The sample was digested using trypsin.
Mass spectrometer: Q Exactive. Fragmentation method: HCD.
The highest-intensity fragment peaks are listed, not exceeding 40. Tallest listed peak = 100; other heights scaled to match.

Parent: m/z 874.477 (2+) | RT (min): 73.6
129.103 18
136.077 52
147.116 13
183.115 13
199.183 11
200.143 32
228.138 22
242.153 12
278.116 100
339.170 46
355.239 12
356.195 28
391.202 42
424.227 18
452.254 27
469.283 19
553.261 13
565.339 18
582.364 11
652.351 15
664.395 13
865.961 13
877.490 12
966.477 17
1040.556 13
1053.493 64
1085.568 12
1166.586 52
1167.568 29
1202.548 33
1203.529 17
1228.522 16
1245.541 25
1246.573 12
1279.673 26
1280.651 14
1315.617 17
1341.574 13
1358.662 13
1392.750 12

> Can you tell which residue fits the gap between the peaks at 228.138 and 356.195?
Gap 128.057: glutamine (Q), residue mass 128.059.

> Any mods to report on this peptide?
No, none.

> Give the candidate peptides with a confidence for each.
QVQLLISAQDVENYK, probability 0.99

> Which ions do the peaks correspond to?
147.116 -> y1+ | 424.227 -> y3+ | 553.261 -> y4+ | 652.351 -> y5+ | 966.477 -> y8+ | 1053.493 -> y9+ | 1166.586 -> y10+ | 1279.673 -> y11+ | 1392.750 -> y12+ | 228.138 -> b2+ | 356.195 -> b3+ | 469.283 -> b4+ | 582.364 -> b5+ | 129.103 -> y1-H2O+ | 339.170 -> b3-NH3+ | 452.254 -> b4-NH3+ | 565.339 -> b5-NH3+ | 200.143 -> a2+ | 865.961 -> precursor-NH3++ | 242.153 -> int. QL | 278.116 -> int. NY | 355.239 -> int. QLL | 136.077 -> imm. Y

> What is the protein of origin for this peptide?
Inositol 1,4,5-trisphosphate-gated calcium channel ITPR3 (ITPR3, Q14573), residues 1094 to 1108.

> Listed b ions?
b2, b3, b4 and b5.

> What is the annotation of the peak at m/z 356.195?
m/z 356.195: b3+, the first 3 residues (QVQ), charge 1+.

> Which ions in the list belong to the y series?
y1, y3, y4, y5, y8, y9, y10, y11 and y12.